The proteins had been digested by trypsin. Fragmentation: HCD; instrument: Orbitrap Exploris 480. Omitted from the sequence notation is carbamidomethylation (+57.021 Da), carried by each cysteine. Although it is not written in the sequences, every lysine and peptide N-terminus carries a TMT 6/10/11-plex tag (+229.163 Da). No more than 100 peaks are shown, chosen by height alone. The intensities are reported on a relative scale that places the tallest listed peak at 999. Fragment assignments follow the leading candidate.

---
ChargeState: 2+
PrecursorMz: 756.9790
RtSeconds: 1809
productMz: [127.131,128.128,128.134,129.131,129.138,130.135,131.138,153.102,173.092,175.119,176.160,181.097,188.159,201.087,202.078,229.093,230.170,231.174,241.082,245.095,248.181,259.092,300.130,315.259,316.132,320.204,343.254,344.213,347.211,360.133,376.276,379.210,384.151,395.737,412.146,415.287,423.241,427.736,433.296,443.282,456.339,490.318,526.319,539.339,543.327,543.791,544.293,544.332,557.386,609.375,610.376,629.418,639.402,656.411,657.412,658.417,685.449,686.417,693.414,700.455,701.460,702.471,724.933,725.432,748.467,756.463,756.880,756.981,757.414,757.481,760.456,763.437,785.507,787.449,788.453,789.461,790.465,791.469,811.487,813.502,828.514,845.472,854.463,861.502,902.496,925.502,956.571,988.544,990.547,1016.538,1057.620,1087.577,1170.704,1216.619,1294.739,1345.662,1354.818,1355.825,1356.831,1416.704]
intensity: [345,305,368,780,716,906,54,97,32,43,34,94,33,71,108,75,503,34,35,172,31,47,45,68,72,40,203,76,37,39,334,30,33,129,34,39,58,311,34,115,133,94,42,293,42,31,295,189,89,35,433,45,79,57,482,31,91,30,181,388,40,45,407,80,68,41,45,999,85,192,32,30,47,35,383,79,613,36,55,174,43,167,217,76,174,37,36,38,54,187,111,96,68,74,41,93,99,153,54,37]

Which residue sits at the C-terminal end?
Lysine, symbol K.

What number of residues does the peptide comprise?
10 residues.

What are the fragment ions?
  376.28 y1
  433.30 y2
  490.32 y3
  700.46 y5
  828.51 y6
  956.57 y7
  1057.62 y8
  1170.70 y9
  343.25 b1
  456.34 b2
  557.39 b3
  685.45 b4
  813.50 b5
  415.29 y2-H2O
  811.49 y6-NH3
  315.26 a1
  785.51 a5
  748.47 precursor-NH3 2+
  756.98 precursor 2+
  230.17 tag ion
  127.13 tag reporter
  128.13 tag reporter
  128.13 tag reporter
  129.13 tag reporter
  129.14 tag reporter
  130.14 tag reporter
  131.14 tag reporter
  231.17 tag ion M+1
  701.46 y5 M+1
  757.48 precursor 2+ M+1

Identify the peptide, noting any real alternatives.
LITQQPLGGK (confidence 99%)

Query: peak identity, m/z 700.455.
mz=700.455; ion=y5; description=the last 5 residues (PLGGK), charge 1+

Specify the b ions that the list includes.
b1, b2, b3, b4 and b5.

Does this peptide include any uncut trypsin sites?
Missed sites: 0.